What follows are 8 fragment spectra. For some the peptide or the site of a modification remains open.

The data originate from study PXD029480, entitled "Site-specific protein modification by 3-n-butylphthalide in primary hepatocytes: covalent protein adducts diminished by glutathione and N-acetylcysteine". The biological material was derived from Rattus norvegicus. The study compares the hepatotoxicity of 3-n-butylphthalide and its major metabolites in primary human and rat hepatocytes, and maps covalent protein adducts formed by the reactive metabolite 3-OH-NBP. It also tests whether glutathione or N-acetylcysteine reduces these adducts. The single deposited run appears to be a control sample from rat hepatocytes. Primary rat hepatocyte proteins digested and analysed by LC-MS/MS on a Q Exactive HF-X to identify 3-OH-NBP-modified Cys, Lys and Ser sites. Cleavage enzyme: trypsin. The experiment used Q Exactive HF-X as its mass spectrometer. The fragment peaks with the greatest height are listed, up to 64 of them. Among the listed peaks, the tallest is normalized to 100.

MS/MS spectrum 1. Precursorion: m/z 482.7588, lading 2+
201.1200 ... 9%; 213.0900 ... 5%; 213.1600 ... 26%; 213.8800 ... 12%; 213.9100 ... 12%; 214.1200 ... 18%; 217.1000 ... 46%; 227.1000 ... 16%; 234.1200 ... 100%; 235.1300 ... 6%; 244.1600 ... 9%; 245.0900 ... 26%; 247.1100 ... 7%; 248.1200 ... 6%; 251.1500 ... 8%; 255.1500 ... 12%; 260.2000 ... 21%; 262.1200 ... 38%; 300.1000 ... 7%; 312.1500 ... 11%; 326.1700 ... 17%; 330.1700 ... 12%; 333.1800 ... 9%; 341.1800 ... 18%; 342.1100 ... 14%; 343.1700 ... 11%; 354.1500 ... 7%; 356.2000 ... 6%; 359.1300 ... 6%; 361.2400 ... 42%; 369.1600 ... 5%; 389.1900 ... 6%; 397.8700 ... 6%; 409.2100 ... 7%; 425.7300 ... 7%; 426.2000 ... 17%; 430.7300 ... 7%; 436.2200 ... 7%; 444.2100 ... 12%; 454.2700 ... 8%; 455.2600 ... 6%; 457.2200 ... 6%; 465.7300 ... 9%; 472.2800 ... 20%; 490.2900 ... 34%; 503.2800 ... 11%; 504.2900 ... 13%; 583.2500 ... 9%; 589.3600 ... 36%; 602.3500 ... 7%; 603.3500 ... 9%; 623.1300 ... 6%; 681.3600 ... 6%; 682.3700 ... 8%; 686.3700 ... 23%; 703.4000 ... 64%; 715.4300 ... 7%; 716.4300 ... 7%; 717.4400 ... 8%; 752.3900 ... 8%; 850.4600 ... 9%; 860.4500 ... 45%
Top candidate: NFNVETLK (confident)
Theoretical neutral mass: 963.5025 Da
Matched intensity: 49%
Labelled peaks:
* 214.1200 = int(NV)
* 234.1200 = a2
* 245.0900 = b2-NH3
* 260.2000 = y2
* 262.1200 = b2
* 330.1700 = int(VET)
* 359.1300 = b3-NH3
* 361.2400 = y3
* 425.7300 = y7++
* 444.2100 = int(NVET)
* 457.2200 = b4-H2O
* 472.2800 = y4-H2O
* 490.2900 = y4
* 589.3600 = y5
* 686.3700 = y6-NH3
* 703.4000 = y6
* 850.4600 = y7

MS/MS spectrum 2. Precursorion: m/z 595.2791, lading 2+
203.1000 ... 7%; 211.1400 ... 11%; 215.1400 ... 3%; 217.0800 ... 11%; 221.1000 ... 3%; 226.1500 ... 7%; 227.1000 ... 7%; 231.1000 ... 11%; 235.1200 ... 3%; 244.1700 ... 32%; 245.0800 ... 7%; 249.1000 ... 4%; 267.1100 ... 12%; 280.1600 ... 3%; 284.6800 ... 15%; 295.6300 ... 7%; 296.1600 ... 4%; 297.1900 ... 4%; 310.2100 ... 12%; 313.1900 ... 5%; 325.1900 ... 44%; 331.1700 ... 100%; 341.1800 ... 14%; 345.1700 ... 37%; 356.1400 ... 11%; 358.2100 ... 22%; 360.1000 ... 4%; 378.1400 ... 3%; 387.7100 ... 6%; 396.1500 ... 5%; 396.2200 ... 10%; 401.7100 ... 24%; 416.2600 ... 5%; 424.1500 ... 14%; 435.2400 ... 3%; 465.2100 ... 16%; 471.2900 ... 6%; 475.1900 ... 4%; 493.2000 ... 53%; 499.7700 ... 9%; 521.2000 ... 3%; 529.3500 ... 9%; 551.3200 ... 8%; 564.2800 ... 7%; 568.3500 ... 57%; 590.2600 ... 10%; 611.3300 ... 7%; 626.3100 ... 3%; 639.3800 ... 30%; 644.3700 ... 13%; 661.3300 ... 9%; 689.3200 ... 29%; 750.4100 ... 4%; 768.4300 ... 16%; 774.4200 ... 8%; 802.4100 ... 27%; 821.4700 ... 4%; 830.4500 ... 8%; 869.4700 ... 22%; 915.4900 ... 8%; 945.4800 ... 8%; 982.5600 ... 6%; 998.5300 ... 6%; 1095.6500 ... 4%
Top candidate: DEDWDIIQR (likely)
Labelled peaks:
* 217.0800 = a2
* 245.0800 = b2
* 360.1000 = b3
* 416.2600 = y3
* 529.3500 = y4
* 644.3700 = y5
* 830.4500 = y6
* 945.4800 = y7

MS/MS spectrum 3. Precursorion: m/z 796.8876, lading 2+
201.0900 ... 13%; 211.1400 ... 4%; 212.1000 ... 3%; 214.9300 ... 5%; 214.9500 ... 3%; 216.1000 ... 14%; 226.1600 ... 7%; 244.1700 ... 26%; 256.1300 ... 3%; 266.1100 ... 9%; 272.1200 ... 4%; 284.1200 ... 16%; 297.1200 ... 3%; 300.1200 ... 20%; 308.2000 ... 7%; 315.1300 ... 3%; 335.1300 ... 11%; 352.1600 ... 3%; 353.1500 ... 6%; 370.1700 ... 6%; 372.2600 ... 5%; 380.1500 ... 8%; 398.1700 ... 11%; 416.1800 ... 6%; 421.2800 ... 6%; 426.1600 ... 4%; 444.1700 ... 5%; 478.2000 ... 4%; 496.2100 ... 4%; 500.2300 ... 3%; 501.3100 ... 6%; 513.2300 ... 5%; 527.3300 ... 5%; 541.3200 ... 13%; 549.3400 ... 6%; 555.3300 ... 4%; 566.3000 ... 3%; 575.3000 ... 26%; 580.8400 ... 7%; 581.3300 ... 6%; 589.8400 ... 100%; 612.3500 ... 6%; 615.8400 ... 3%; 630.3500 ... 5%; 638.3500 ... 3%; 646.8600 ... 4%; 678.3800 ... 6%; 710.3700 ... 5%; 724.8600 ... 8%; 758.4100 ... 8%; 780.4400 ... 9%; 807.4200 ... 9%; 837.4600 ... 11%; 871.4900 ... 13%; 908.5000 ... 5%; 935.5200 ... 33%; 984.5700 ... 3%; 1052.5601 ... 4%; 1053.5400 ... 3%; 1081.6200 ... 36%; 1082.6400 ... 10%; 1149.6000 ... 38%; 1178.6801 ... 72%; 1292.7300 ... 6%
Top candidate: GSP(ox)GEPGSAGPAGPP(ox)GLR (likely)
Labelled peaks:
* 297.1200 = b4-H2O
* 315.1300 = b4
* 416.1800 = a5
* 426.1600 = b5-H2O
* 444.1700 = b5
* 555.3300 = y5
* 566.3000 = y13-H2O++
* 575.3000 = y13++
* 612.3500 = y6
* 724.8600 = y16++
* 780.4400 = y8
* 837.4600 = y9
* 908.5000 = y10
* 1052.5601 = y12
* 1149.6000 = y13

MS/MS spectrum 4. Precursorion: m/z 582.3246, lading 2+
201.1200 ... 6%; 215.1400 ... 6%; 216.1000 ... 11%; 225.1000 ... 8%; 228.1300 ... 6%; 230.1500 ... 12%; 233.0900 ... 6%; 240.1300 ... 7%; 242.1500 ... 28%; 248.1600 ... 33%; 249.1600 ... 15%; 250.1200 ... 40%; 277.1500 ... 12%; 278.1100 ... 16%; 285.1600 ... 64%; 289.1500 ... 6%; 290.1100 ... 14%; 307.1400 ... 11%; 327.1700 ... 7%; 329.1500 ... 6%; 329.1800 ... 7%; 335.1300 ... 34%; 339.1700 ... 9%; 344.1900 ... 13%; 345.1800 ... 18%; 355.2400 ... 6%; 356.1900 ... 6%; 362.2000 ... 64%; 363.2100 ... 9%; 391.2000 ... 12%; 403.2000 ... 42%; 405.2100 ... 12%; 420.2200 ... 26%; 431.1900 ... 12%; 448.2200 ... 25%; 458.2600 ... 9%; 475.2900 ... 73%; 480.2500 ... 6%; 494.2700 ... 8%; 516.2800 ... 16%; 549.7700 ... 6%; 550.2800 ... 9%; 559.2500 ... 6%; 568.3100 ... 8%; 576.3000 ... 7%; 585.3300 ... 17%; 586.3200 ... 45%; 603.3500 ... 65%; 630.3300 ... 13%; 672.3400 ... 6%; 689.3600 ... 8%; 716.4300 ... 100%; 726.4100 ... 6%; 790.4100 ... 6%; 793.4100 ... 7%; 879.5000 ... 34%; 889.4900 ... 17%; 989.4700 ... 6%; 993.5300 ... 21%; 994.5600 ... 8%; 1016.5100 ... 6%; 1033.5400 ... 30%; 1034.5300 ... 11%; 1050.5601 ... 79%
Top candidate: IGNYLQLNTK (confident)
Theoretical neutral mass: 1162.6346 Da
Matched intensity: 63%
Labelled peaks:
* 216.1000 = int(NT)
* 230.1500 = y2-H2O
* 242.1500 = int(LQ)
* 248.1600 = y2
* 285.1600 = b3
* 329.1800 = int(LNT)
* 344.1900 = y3-H2O
* 345.1800 = y3-NH3
* 362.2000 = y3
* 391.2000 = int(NYL)
* 431.1900 = b4-NH3
* 448.2200 = b4
* 458.2600 = y4-NH3
* 475.2900 = y4
* 585.3300 = y5-H2O
* 586.3200 = y5-NH3
* 603.3500 = y5
* 672.3400 = b6-NH3
* 689.3600 = b6
* 716.4300 = y6
* 879.5000 = y7
* 993.5300 = y8
* 1033.5400 = y9-NH3
* 1050.5601 = y9

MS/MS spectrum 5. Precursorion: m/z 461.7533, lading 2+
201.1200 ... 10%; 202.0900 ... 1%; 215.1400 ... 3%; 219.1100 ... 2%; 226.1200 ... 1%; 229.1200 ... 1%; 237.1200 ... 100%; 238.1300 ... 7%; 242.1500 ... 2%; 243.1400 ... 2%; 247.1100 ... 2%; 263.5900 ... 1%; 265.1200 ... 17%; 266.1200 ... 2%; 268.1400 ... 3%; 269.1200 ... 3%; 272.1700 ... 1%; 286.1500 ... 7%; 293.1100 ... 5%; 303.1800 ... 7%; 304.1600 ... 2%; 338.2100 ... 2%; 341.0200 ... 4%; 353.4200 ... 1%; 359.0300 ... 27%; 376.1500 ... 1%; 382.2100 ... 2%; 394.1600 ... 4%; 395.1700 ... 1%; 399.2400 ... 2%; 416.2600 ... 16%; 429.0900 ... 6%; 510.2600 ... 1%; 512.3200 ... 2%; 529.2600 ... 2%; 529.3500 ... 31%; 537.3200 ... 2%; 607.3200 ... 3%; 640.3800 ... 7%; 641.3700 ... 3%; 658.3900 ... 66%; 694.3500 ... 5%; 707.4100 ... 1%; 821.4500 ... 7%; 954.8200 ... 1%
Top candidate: TYELLQR (confident)
Theoretical neutral mass: 921.4920 Da
Matched intensity: 73%
Labelled peaks:
* 237.1200 = a2
* 242.1500 = int(LQ)
* 247.1100 = b2-H2O
* 265.1200 = b2
* 286.1500 = y2-NH3
* 303.1800 = y2
* 376.1500 = b3-H2O
* 394.1600 = b3
* 399.2400 = y3-NH3
* 416.2600 = y3
* 512.3200 = y4-NH3
* 529.3500 = y4
* 640.3800 = y5-H2O
* 641.3700 = y5-NH3
* 658.3900 = y5
* 821.4500 = y6

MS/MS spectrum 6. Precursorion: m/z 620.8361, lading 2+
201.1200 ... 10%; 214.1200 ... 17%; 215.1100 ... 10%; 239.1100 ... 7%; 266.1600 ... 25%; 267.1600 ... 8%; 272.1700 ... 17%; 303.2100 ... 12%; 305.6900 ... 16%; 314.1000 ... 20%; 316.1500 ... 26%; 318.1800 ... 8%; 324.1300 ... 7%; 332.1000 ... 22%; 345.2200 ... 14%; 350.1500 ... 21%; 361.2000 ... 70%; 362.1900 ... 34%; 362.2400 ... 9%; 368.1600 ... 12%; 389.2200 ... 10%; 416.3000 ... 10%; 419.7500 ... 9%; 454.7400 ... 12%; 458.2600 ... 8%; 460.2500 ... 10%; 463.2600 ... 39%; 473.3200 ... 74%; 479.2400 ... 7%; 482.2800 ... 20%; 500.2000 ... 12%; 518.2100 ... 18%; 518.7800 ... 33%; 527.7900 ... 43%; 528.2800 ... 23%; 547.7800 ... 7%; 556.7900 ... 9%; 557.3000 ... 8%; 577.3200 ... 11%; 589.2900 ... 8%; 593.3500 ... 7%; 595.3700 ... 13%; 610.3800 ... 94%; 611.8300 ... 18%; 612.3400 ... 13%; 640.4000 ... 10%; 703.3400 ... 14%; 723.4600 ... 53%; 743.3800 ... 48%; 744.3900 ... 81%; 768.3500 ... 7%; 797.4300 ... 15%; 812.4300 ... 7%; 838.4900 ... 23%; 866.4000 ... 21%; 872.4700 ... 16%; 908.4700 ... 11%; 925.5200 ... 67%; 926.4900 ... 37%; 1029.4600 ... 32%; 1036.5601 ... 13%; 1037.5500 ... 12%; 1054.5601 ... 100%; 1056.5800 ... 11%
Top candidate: SVESDIHGLRK (confident)
Theoretical neutral mass: 1239.6571 Da
Matched intensity: 49%
Labelled peaks:
* 303.2100 = y2
* 305.6900 = y5++
* 316.1500 = b3
* 362.2400 = y6++
* 416.3000 = y3
* 419.7500 = y7++
* 463.2600 = y8++
* 473.3200 = y4
* 500.2000 = b5-H2O
* 518.2100 = b5
* 518.7800 = y9-H2O++
* 527.7900 = y9++
* 547.7800 = b10++
* 577.3200 = y10++
* 593.3500 = y5-NH3
* 610.3800 = y5
* 611.8300 = precursor-H2O++
* 723.4600 = y6
* 768.3500 = b7
* 838.4900 = y7
* 925.5200 = y8
* 1036.5601 = y9-H2O
* 1037.5500 = y9-NH3
* 1054.5601 = y9

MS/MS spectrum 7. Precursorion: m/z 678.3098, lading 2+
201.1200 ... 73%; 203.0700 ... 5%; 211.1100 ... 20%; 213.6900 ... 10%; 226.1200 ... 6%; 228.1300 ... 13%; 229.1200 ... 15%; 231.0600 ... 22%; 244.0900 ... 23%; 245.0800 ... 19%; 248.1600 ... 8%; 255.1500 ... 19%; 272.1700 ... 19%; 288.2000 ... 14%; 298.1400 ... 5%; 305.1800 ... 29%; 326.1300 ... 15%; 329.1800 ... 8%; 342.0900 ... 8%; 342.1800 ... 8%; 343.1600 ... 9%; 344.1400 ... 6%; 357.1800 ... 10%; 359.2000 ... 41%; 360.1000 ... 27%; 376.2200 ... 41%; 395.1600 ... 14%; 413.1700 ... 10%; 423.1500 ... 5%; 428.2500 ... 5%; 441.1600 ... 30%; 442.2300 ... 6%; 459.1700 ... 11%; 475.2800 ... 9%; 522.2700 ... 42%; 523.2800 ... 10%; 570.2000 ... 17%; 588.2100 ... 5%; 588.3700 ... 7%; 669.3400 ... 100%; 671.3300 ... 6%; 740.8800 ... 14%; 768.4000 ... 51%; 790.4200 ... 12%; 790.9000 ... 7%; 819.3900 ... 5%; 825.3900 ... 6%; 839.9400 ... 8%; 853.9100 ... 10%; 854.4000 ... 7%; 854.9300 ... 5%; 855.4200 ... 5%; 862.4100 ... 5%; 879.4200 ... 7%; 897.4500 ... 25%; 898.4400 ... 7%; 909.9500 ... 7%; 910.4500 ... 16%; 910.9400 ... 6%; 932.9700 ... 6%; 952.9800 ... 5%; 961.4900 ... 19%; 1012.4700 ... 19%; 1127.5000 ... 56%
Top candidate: EVDDEVFYSPR (confident)
Theoretical neutral mass: 1354.6041 Da
Matched intensity: 60%
Labelled peaks:
* 201.1200 = a2
* 211.1100 = b2-H2O
* 229.1200 = b2
* 231.0600 = int(DD)
* 255.1500 = y2-NH3
* 272.1700 = y2
* 326.1300 = b3-H2O
* 342.0900 = int(DDE-H2O)
* 342.1800 = y3-NH3
* 344.1400 = b3
* 359.2000 = y3
* 360.1000 = int(DDE)
* 441.1600 = b4-H2O
* 459.1700 = b4
* 522.2700 = y4
* 570.2000 = b5-H2O
* 588.2100 = b5
* 669.3400 = y5
* 768.4000 = y6
* 879.4200 = y7-H2O
* 897.4500 = y7
* 1012.4700 = y8
* 1127.5000 = y9

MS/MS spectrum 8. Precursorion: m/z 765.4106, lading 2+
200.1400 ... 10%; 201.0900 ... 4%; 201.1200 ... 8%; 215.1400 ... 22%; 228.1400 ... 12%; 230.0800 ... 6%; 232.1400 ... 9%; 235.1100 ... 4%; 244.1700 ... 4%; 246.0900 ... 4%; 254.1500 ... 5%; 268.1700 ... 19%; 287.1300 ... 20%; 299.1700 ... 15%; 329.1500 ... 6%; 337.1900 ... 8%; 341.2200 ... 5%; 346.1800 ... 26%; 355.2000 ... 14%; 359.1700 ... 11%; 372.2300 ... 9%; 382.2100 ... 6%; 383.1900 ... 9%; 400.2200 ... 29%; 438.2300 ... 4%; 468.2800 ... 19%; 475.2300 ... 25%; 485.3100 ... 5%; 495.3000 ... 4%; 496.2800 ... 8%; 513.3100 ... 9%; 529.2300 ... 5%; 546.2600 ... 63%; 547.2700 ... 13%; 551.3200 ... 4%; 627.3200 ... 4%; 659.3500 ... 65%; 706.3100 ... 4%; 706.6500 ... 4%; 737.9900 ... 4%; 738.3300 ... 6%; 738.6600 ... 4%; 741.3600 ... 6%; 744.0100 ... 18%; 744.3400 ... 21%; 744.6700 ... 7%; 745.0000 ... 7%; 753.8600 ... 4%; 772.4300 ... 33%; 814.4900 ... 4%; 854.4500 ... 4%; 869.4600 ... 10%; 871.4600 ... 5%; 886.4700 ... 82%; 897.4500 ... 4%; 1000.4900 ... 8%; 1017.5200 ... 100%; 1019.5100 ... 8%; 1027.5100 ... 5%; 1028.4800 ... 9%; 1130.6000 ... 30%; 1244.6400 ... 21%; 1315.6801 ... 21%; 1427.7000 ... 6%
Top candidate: LTANLMNLLAENGR (confident)
Theoretical neutral mass: 1528.8032 Da
Matched intensity: 70%
Labelled peaks:
* 215.1400 = b2
* 232.1400 = y2
* 246.0900 = int(MN)
* 268.1700 = b3-H2O
* 299.1700 = int(ANL)
* 341.2200 = int(NLL)
* 346.1800 = y3
* 382.2100 = b4-H2O
* 383.1900 = b4-NH3
* 400.2200 = b4
* 475.2300 = y4
* 485.3100 = a5
* 495.3000 = b5-H2O
* 496.2800 = b5-NH3
* 513.3100 = b5
* 529.2300 = y5-NH3
* 546.2600 = y5
* 627.3200 = b6-NH3
* 659.3500 = y6
* 741.3600 = b7-NH3
* 772.4300 = y7
* 854.4500 = b8-NH3
* 869.4600 = y8-NH3
* 871.4600 = b8
* 886.4700 = y8
* 1000.4900 = y9-NH3
* 1017.5200 = y9
* 1130.6000 = y10
* 1244.6400 = y11
* 1315.6801 = y12